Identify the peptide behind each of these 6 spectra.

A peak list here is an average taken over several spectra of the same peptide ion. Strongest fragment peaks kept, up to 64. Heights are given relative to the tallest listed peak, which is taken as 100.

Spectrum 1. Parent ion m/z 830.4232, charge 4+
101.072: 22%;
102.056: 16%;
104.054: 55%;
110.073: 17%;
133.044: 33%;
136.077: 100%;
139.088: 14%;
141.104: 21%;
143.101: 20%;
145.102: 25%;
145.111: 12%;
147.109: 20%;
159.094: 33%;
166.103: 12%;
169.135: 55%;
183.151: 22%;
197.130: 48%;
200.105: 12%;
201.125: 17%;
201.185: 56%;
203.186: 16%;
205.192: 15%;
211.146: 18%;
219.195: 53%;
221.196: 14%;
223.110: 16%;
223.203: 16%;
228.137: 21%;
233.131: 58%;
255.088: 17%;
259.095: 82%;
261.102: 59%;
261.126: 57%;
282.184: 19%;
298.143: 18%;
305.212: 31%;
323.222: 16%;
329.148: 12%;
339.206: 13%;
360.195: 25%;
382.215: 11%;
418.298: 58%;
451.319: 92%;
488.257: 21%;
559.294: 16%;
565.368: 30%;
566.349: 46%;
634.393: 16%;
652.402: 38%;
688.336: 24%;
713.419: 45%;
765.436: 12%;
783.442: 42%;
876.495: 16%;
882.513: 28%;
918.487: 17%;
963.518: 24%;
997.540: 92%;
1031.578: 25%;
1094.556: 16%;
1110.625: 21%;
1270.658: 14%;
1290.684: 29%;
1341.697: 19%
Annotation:
| m/z | ion |
|---|---|
| 451.319 | y1 +K[iTRAQ8plex] |
| 566.349 | y2 +D |
| 713.419 | y3 +F |
| 963.518 | y5 +SY |
| 1094.556 | y6 +M |
| 1290.684 | y8 +PV |
| 418.298 | b1 +[iTRAQ8plex]-L |
| 565.368 | b2 +F |
| 652.402 | b3 +S |
| 783.442 | b4 +M |
| 882.513 | b5 +V |
| 997.540 | b6 +D |
| 1110.625 | b7 +I |
| 1270.658 | b8 +C[Carbamidomethyl] |
| 1341.697 | b9 +A |
| 634.393 | b3-H2O |
| 765.436 | b4-H2O |
| 169.135 | int. PV-CO |
| 197.130 | int. PV |
| 200.105 | int. QA |
| 228.137 | int. VQ |
| 233.131 | int. PY-CO |
| 261.126 | int. PY |
| 298.143 | int. AEP |
| 329.148 | int. QAE |
| 360.195 | int. PYV |
| 488.257 | int. PYVQ |
| 559.294 | int. PYVQA |
| 688.336 | int. PYVQAE |
| 101.072 | Imm-Q |
| 102.056 | Imm-E |
| 104.054 | Imm-M |
| 133.044 | Imm-C(cam) |
| 136.077 | Imm-Y |
| 305.212 | cleaved tag |
Suggested sequence: [iTRAQ8plex]-LFSMVDIC[Carbamidomethyl]APYVQAEPVMSYFDK[iTRAQ8plex]
Est. probability: 0.99
Modifications: an iTRAQ 8-plex tag on the N-terminus, carbamidomethylation on C8 and an iTRAQ 8-plex tag on K23 | Species: Escherichia coli | Order not fixed by the main ion series: P10-E15, P16-V17, S19-Y20

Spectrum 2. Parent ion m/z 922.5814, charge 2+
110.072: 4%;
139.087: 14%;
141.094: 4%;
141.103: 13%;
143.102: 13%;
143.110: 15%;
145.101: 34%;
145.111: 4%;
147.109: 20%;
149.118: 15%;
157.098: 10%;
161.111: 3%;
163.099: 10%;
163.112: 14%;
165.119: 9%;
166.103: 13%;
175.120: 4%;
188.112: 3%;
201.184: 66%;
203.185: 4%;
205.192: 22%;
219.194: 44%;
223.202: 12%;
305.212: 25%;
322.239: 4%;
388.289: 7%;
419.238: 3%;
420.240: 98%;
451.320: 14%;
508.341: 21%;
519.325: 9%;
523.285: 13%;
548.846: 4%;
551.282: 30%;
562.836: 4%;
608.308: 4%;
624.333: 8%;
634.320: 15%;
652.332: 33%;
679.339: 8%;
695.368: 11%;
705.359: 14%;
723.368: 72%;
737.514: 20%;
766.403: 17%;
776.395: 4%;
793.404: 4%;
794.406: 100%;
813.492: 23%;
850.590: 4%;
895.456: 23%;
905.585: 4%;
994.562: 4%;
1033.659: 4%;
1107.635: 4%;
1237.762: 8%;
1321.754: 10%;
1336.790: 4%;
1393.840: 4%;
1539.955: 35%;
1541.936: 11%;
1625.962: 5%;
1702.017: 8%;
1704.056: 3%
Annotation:
| m/z | ion |
|---|---|
| 451.320 | y1 +K[iTRAQ8plex] |
| 508.341 | y2 +G |
| 994.562 | y6 |
| 1107.635 | y7 +I |
| 737.514 | b1 +[iTRAQ8plex]-K[iTRAQ8plex] |
| 850.590 | b2 +I |
| 562.836 | b4²⁺ +NC[Carbamidomethyl] |
| 1237.762 | b5 +L |
| 1336.790 | b6 +V |
| 1393.840 | b7 +G |
| 305.212 | cleaved tag |
Suggested sequence: [iTRAQ8plex]-K[iTRAQ8plex]INC[Carbamidomethyl]LVGK[iTRAQ8plex]
Est. probability: 0.90
Modifications: an iTRAQ 8-plex tag on the N-terminus, an iTRAQ 8-plex tag on K1, carbamidomethylation on C4 and an iTRAQ 8-plex tag on K8 | Species: Escherichia coli | Order not fixed by the main ion series: N3-C4

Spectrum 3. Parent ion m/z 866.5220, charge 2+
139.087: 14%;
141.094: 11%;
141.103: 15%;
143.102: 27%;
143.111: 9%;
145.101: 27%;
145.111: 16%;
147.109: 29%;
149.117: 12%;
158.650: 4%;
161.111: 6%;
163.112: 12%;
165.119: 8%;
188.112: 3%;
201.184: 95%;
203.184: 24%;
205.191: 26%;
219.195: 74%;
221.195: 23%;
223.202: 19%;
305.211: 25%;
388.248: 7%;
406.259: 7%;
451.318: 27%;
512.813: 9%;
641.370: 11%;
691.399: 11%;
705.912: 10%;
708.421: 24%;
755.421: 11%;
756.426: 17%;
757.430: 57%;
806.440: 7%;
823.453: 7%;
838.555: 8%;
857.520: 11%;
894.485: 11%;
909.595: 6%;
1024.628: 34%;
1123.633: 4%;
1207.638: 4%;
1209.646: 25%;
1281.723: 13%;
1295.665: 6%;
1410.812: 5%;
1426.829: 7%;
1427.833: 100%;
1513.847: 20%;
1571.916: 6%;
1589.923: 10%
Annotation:
| m/z | ion |
|---|---|
| 451.318 | y1 +K[iTRAQ8plex] |
| 708.421 | y3 +QE |
| 823.453 | y4 +D |
| 894.485 | y5 +A |
| 406.259 | b1 +[iTRAQ8plex]-T |
| 838.555 | b2 +K[iTRAQ8plex] |
| 909.595 | b3 +A |
| 1024.628 | b4 +D |
| 512.813 | b4²⁺ |
| 1281.723 | b6 +QE |
| 641.370 | b6²⁺ |
| 691.399 | y3-NH3 |
| 857.520 | prec-H2O²⁺ |
| 305.211 | cleaved tag |
Suggested sequence: [iTRAQ8plex]-TK[iTRAQ8plex]ADQEK[iTRAQ8plex]
Est. probability: 0.99
Modifications: an iTRAQ 8-plex tag on the N-terminus, an iTRAQ 8-plex tag on K2 and an iTRAQ 8-plex tag on K7 | Species: Escherichia coli | Order not fixed by the main ion series: Q5-E6

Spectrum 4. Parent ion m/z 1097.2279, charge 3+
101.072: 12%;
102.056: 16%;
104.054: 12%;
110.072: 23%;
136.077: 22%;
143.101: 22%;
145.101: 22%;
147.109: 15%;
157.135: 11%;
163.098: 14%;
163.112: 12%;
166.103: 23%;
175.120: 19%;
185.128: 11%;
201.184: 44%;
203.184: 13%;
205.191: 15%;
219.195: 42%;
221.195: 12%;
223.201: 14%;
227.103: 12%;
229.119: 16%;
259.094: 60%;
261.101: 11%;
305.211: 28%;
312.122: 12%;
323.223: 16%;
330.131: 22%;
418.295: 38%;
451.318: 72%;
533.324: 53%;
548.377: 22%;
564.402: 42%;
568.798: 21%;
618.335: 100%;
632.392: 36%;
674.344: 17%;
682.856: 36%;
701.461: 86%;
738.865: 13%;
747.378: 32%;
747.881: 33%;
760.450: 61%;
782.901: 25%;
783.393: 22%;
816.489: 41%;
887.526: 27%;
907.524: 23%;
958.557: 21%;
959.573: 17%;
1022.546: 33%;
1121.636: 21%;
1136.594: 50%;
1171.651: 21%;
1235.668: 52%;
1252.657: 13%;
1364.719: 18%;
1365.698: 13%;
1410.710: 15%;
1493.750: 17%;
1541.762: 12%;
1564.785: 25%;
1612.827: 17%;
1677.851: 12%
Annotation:
| m/z | ion |
|---|---|
| 451.318 | y1 +K[iTRAQ8plex] |
| 564.402 | y2 +L |
| 701.461 | y3 +H |
| 816.489 | y4 +N[Deamidated] |
| 887.526 | y5 +A |
| 958.557 | y6 +A |
| 1121.636 | y7 +Y |
| 1252.657 | y8 +M |
| 1410.710 | y10 +SA |
| 1541.762 | y11 +M |
| 1612.827 | y12 +A |
| 418.295 | b1 +[iTRAQ8plex]-L |
| 533.324 | b2 +D |
| 632.392 | b3 +V |
| 760.450 | b4 +Q |
| 907.524 | b5 +F |
| 1022.546 | b6 +D |
| 1136.594 | b7 +N |
| 1235.668 | b8 +V |
| 1364.719 | b9 +E |
| 1493.750 | b10 +E |
| 1564.785 | b11 +A |
| 1677.851 | b12 +I |
| 618.335 | y8-NH3²⁺ |
| 157.135 | int. AI-CO |
| 185.128 | int. AI |
| 229.119 | int. VE |
| 259.094 | int. EE |
| 312.122 | int. EEA-H2O |
| 330.131 | int. EEA |
| 101.072 | Imm-Q |
| 102.056 | Imm-E |
| 104.054 | Imm-M |
| 110.072 | Imm-H |
| 136.077 | Imm-Y |
| 305.211 | cleaved tag |
| 959.573 | y6 isotope |
Suggested sequence: [iTRAQ8plex]-LDVQFDNVEEAIAMSAMYAAN[Deamidated]HLK[iTRAQ8plex]
Est. probability: 0.99
Modifications: an iTRAQ 8-plex tag on the N-terminus, deamidation on N21 and an iTRAQ 8-plex tag on K24 | Species: Escherichia coli | Order not fixed by the main ion series: S15-A16

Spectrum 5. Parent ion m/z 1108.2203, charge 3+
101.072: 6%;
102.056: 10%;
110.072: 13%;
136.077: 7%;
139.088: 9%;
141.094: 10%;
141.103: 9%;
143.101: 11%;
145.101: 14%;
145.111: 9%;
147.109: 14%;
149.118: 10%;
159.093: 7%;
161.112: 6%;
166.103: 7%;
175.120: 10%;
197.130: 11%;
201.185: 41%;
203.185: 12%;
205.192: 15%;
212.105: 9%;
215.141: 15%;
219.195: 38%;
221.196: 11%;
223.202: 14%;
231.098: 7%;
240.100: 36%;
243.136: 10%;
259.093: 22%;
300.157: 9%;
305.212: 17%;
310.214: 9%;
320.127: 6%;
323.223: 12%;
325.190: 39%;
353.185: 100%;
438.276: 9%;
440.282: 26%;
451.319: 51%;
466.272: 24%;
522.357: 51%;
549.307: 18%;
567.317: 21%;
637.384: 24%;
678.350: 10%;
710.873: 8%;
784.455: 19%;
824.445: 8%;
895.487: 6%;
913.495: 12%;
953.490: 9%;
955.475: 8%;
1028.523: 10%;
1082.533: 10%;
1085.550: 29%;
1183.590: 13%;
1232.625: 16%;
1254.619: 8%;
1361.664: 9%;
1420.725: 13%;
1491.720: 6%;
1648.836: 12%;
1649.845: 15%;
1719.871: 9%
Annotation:
| m/z | ion |
|---|---|
| 451.319 | y1 +K[iTRAQ8plex] |
| 522.357 | y2 +A |
| 637.384 | y3 +D |
| 784.455 | y4 +F |
| 913.495 | y5 +E |
| 1028.523 | y6 +D |
| 1085.550 | y7 +G |
| 1232.625 | y8 +F |
| 1361.664 | y9 +E |
| 1420.725 | b9 |
| 1648.836 | b11 +LD |
| 1719.871 | b12 +A |
| 895.487 | y5-H2O |
| 300.157 | int. LDA |
| 320.127 | int. FGD |
| 101.072 | Imm-Q |
| 102.056 | Imm-E |
| 136.077 | Imm-Y |
| 305.212 | cleaved tag |
| 1649.845 | b11 isotope |
Suggested sequence: [iTRAQ8plex]-Q[Gln->pyro-Glu]QILTEEQYLDALEEFGDEFDAK[iTRAQ8plex]
Est. probability: 0.99
Modifications: an iTRAQ 8-plex tag on the N-terminus, cyclisation to pyroglutamate on Q1 and an iTRAQ 8-plex tag on K23 | Species: Escherichia coli | Order not fixed by the main ion series: Q1-Y9, L10-D11, L13-E14

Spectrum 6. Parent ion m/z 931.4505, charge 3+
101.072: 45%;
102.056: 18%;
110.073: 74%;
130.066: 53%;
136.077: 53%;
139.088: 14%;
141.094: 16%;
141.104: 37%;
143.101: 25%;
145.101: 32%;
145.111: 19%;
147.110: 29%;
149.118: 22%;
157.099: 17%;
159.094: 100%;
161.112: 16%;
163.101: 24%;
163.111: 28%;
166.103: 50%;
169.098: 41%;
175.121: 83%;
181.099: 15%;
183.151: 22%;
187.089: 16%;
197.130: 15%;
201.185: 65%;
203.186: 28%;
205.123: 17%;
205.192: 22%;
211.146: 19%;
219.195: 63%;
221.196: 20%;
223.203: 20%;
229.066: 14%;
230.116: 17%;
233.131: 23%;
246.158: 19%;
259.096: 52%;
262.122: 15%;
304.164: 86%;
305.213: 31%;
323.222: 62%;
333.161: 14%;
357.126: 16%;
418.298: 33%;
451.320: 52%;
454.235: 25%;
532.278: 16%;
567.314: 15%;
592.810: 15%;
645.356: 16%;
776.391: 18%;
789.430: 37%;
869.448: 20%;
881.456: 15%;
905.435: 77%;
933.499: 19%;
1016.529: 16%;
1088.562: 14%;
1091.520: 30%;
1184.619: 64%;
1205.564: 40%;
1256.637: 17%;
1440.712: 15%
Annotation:
| m/z | ion |
|---|---|
| 175.121 | y1 +R |
| 304.164 | y2 +E |
| 532.278 | y4 +LD |
| 645.356 | y5 +L |
| 869.448 | y7 +SH |
| 1016.529 | y8 +F |
| 1184.619 | y10 +PA |
| 592.810 | y10²⁺ |
| 1440.712 | y13 +GQA |
| 776.391 | b4 |
| 905.435 | b5 +E |
| 1091.520 | b6 +W |
| 1205.564 | b7 +N |
| 333.161 | int. FGQ |
| 101.072 | Imm-Q |
| 102.056 | Imm-E |
| 110.073 | Imm-H |
| 159.094 | Imm-W |
| 305.213 | cleaved tag |
Suggested sequence: [iTRAQ8plex]-Q[Gln->pyro-Glu]SSWEWNFGQAPAFSHLLDER
Est. probability: 0.99
Modifications: an iTRAQ 8-plex tag on the N-terminus and cyclisation to pyroglutamate on Q1 | Species: Escherichia coli | Order not fixed by the main ion series: Q1-W4, G9-A11, P12-A13, S15-H16, L18-D19

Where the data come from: The sample was prepared from Escherichia coli. The fragmentation method was HCD.